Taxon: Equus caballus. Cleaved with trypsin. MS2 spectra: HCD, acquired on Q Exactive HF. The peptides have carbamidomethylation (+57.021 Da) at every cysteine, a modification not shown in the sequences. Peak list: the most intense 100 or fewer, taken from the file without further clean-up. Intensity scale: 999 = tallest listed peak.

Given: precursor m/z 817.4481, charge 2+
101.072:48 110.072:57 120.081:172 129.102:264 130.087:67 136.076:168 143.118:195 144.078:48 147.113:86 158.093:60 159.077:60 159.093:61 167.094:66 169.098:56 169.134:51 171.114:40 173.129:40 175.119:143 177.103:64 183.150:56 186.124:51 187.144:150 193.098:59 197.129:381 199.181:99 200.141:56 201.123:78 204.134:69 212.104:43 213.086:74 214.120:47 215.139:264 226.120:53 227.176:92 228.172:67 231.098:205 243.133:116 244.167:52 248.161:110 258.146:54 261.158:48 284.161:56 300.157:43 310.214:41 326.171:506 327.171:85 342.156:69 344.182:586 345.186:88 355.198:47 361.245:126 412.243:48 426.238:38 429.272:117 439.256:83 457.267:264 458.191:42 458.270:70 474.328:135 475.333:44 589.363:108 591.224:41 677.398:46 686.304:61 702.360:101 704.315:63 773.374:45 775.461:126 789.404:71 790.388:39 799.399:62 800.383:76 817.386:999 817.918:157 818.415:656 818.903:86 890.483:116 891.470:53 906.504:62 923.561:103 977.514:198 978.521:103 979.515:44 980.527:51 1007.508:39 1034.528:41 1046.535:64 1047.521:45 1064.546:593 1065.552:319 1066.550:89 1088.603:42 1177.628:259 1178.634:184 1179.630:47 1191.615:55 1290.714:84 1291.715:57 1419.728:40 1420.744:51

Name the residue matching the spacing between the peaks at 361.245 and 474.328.
The residue matching the gap of 113.083 is leucine or isoleucine (L/I), residue mass 113.084.

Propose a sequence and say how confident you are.
1. ITELLSSDSVDLLTK: near certain, 99%

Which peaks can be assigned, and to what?
| m/z | ion |
|---|---|
| 129.102 | y1-H2O |
| 130.087 | y1-NH3 |
| 147.113 | y1 |
| 173.129 | int. LS-CO |
| 187.144 | a2 |
| 197.129 | b2-H2O |
| 199.181 | int. LL-CO |
| 201.123 | int. LS |
| 213.086 | int. TE-H2O |
| 215.139 | b2 |
| 227.176 | int. LL |
| 231.098 | int. TE |
| 243.133 | int. EL |
| 248.161 | y2 |
| 326.171 | b3-H2O |
| 327.171 | b3-H2O 13C |
| 344.182 | b3 |
| 345.186 | b3 13C |
| 361.245 | y3 |
| 429.272 | a4 |
| 439.256 | b4-H2O |
| 457.267 | b4 |
| 458.270 | b4 13C |
| 474.328 | y4 |
| 475.333 | y4 13C |
| 775.461 | y7 |
| 890.483 | y8 |
| 977.514 | y9 |
| 978.521 | y9 13C |
| 1046.535 | y10-H2O |
| 1047.521 | y10-NH3 |
| 1064.546 | y10 |
| 1065.552 | y10 13C |
| 1066.550 | y10 13C2 |
| 1177.628 | y11 |
| 1178.634 | y11 13C |
| 1179.630 | y11 13C2 |
| 1290.714 | y12 |
| 1291.715 | y12 13C |